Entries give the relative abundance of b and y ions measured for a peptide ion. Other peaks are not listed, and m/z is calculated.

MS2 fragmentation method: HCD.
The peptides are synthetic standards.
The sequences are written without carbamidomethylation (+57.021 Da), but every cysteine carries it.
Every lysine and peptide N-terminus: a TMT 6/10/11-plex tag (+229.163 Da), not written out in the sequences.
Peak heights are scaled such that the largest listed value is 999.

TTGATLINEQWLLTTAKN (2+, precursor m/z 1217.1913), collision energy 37
BEGIN PEAKS
331.218 | 410 "b1"
432.266 | 270 "b2"
489.287 | 310 "b3"
490.319 | 410 "y2"
560.324 | 579 "b4"
561.356 | 390 "y3"
661.372 | 999 "b5"
662.403 | 500 "y4"
763.451 | 500 "y5"
774.456 | 929 "b6"
876.535 | 350 "y6"
887.540 | 599 "b7"
989.619 | 200 "y7"
1001.583 | 230 "b8"
1130.625 | 200 "b9"
1151.165 | 80 "b17(2+)"
1175.699 | 100 "y8"
1258.684 | 210 "b10"
1303.757 | 50 "y9"
1432.800 | 30 "y10"
1444.763 | 70 "b11"
1546.843 | 30 "y11"
1557.847 | 60 "b12"
1670.932 | 20 "b13"
END PEAKS

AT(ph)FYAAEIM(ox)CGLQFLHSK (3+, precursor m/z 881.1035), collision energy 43
BEGIN PEAKS
300.687 | 170 "y3(2+)"
301.207 | 170 "b1"
376.276 | 480 "y1"
463.308 | 999 "y2"
482.221 | 80 "b2"
600.367 | 649 "y3"
629.290 | 70 "b3"
713.451 | 240 "y4"
792.353 | 200 "b4"
854.442 | 100 "y12(2+)"
860.519 | 140 "y5"
863.390 | 210 "b5"
934.427 | 130 "b6"
1063.470 | 250 "b7"
1176.554 | 50 "b8"
END PEAKS

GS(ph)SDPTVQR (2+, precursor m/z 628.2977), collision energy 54
BEGIN PEAKS
175.119 | 999 "y1"
287.192 | 280 "b1"
303.178 | 120 "y2"
402.246 | 60 "y3"
503.294 | 50 "y4"
600.346 | 739 "y5"
656.249 | 170 "b4"
END PEAKS

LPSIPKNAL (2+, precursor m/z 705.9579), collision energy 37
BEGIN PEAKS
343.254 | 999 "b1"
386.250 | 50 "y5(2+)"
440.307 | 20 "b2"
527.339 | 130 "b3"
534.834 | 30 "y8(2+)"
547.871 | 50 "b6(2+)"
604.892 | 100 "b7(2+)"
640.423 | 260 "b4"
674.440 | 30 "y4"
771.493 | 809 "y5"
884.577 | 50 "y6"
971.609 | 40 "y7"
1068.661 | 589 "y8"
END PEAKS